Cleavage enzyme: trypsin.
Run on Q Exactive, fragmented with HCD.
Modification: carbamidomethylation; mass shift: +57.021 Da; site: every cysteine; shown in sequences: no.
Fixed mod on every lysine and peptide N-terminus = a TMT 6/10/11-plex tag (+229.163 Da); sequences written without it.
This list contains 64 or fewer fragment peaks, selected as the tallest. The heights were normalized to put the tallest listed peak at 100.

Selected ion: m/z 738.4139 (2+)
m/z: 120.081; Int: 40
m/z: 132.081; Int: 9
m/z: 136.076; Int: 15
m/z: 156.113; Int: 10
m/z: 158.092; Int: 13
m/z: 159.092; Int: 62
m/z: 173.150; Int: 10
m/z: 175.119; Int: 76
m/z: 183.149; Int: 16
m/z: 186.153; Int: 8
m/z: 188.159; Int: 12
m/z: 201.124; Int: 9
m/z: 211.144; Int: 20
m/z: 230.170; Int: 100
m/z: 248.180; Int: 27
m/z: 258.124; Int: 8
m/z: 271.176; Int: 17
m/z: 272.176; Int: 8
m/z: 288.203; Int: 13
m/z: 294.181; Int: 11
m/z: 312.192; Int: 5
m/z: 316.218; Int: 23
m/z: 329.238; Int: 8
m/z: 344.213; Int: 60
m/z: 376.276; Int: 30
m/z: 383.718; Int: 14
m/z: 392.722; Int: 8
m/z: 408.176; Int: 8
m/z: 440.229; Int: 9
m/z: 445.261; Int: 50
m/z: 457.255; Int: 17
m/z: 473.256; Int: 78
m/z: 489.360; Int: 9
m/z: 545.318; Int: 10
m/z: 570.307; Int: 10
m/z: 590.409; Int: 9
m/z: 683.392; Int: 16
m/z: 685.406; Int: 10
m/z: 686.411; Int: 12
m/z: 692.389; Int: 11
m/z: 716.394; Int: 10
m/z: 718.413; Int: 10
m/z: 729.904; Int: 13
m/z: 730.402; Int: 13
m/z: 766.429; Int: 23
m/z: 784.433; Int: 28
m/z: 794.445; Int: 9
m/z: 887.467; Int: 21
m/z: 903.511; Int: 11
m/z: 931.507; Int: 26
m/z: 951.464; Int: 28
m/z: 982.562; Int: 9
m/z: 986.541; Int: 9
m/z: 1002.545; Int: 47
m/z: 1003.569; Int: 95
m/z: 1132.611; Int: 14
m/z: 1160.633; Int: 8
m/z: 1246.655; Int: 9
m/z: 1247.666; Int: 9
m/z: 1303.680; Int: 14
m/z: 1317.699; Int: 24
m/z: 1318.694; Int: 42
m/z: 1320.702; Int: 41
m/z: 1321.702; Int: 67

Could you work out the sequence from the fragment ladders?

The precursor has m/z 738.4139 and charge 2+, which gives a neutral mass of 1474.813 Da.

y ladder as read from the C-terminus, with water plus a proton (19.018) as the base:
y1 175.119: +156.101 = R
y2 288.203: +113.084 = L/I
y4 545.318: +257.115 = a gap that may be A + W, or E + Q (this step gives no order)
y5 692.389: +147.071 = F
y ion 1003.569: +311.180 = residues left unassigned
y ion 1132.611: +129.042 = E
What remains between the final y ion and the whole peptide (MH+)? 343.21 = N with the terminal +229.16

b ladder as read from the N-terminus, with a proton (1.007) as the base:
b1 344.213: +343.206 = N with the terminal +229.16
b2 473.256: +129.043 = E
b3 570.307: +97.051 = P
b4 683.392: +113.085 = L/I
b5 784.433: +101.041 = T
b6 931.507: +147.074 = F
b7 1002.545: +71.038 = A
Last b -> MH+ - H2O (whole peptide): 455.26 = residues left unassigned

The complement of y 288.203 lies 186.08 from b 1002.545: W

The matched peptide reads NEPLTFAWLR and has a calculated mass of 1474.814 Da. Caveat: nothing in these steps tells L from I.

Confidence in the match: near certain, 99%
Explained peaks:
175.119 → y1 +R
288.203 → y2 +L
545.318 → y4 +AW
692.389 → y5 +F
1003.569 → y8 +PLT
1132.611 → y9 +E
344.213 → b1 +N
473.256 → b2 +E
570.307 → b3 +P
683.392 → b4 +L
784.433 → b5 +T
931.507 → b6 +F
1002.545 → b7 +A
158.092 → y1-NH3
271.176 → y2-NH3
457.255 → y3-NH3
986.541 → y8-NH3
766.429 → b5-H2O
316.218 → a1
445.261 → a2
903.511 → a6
729.904 → p-NH3²⁺
183.149 → internal PL-CO
211.144 → internal PL
258.124 → internal AW
294.181 → internal PLT-H2O
312.192 → internal PLT
120.081 → Imm-F
159.092 → Imm-W
230.170 → intact tag
730.402 → p-NH3²⁺+i